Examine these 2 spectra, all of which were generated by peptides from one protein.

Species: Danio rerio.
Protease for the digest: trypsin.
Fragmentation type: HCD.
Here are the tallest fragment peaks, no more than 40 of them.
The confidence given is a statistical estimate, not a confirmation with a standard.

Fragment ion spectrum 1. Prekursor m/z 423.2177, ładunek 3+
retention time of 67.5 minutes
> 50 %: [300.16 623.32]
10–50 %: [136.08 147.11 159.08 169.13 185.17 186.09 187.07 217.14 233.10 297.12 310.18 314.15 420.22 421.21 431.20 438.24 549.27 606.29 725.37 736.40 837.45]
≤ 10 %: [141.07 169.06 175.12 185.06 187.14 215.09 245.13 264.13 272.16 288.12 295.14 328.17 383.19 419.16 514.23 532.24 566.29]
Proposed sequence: DAIMTIGQQYK (prob. 99%)
Explained peaks: [(623.32, "y5"), (300.16, "b3"), (159.08, "a2"), (187.07, "b2"), (310.18, "y2"), (421.21, "y3-17"), (314.15, "int. GQQ"), (147.11, "y1"), (186.09, "int. GQ"), (136.08, "immonium Y"), (606.29, "y5-17"), (217.14, "int. IM-28"), (420.22, "y3-18"), (736.40, "y6"), (549.27, "y4-17"), (438.24, "y3"), (233.10, "int. MT"), (837.45, "y7"), (431.20, "b4"), (532.24, "b5"), (245.13, "int. IM"), (169.06, "b2-18"), (272.16, "a3"), (514.23, "b5-18"), (215.09, "int. MT-18"), (566.29, "y4")]

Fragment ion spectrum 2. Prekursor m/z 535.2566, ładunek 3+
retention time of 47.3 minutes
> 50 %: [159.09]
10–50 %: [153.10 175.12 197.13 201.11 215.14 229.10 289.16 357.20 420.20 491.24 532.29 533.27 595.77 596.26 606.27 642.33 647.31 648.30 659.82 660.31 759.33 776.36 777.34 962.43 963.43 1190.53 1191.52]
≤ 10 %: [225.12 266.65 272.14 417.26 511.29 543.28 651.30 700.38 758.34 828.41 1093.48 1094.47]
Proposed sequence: DGIKPMWEDDRNK (prob. 99%)
Explained peaks: [(159.09, "immonium W"), (596.26, "y9^2+ M+1"), (642.33, "b6"), (776.36, "y6"), (647.31, "y5"), (595.77, "y9^2+"), (962.43, "y7"), (201.11, "int. PM-28"), (660.31, "y10^2+ M+1"), (532.29, "y4"), (229.10, "int. PM"), (357.20, "int. KPM"), (1191.52, "y9 M+1"), (759.33, "y6-17"), (659.82, "y10^2+"), (1190.53, "y9"), (266.65, "y4^2+"), (511.29, "b5"), (1093.48, "y8"), (828.41, "b7"), (651.30, "y10-17^2+"), (272.14, "int. DR"), (543.28, "int. KPMW"), (758.34, "y6-18"), (417.26, "y3")]

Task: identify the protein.
Eukaryotic translation initiation factor 4E family member 1c isoform X1 (eif4e1c, A0AC58H109).

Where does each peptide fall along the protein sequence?
DGIKPMWEDDRNK (109-121), DAIMTIGQQYK (221-231).

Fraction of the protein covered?
Sequence coverage: 24/264 residues, 9%.